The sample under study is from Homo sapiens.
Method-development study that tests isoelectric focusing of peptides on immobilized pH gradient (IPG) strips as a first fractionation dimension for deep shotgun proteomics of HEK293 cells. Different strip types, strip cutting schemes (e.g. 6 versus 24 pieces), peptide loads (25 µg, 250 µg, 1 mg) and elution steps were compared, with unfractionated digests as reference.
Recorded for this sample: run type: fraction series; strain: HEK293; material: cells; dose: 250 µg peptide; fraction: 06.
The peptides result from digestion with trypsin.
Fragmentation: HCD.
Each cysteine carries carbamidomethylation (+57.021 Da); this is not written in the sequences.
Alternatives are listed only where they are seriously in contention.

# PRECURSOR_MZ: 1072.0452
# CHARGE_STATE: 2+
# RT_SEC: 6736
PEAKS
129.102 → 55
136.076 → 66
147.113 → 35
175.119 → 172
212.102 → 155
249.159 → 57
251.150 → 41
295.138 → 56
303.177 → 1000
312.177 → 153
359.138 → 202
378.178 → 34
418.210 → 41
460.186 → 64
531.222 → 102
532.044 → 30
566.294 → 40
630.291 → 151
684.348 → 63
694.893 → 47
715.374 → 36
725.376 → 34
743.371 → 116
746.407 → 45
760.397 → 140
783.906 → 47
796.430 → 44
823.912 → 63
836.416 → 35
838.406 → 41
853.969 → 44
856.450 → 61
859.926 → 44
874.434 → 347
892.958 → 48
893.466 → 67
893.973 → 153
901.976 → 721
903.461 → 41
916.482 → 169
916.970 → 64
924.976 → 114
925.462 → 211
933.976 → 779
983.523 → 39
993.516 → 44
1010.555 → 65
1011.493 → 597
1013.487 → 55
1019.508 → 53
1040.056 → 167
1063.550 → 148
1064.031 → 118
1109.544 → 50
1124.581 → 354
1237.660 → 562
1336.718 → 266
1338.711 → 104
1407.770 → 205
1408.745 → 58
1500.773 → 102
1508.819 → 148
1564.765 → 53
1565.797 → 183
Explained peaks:
- 175.119: y1
- 303.177: y2
- 418.210: y3
- 760.397: y6
- 874.434: y7
- 1011.493: y8
- 1124.581: y9
- 1237.660: y10
- 1336.718: y11
- 1407.770: y12
- 1508.819: y13
- 933.976: y16^2
- 1019.508: b9
- 743.371: y6-NH3
- 746.407: y13-NH3^2
- 901.976: y16-CH4SO^2
- 924.976: y16-H2O^2
- 925.462: y16-NH3^2
- 249.159: a2
- 1040.056: parent-CH4SO^2
- 1063.550: parent-NH3^2
- 212.102: int PN
- 251.150: int LH
- 359.138: int PNM[Oxidation]
- 460.186: int PNM[Oxidation]T
- 531.222: int PNM[Oxidation]TA
- 630.291: int PNM[Oxidation]TAV
- 136.076: imm(Y)
Ranking:
1. LYPNM[Oxidation]TAVLLHNTQLDQR - 0.99
PTMs: oxidation on M5 | Precursor mass error: -6.2 ppm | Matched intensity: 75% | Backbone bonds with an ion: 12 of 17 | Residues the ladder does not order: L1-Y2, P3-M5, T13-L15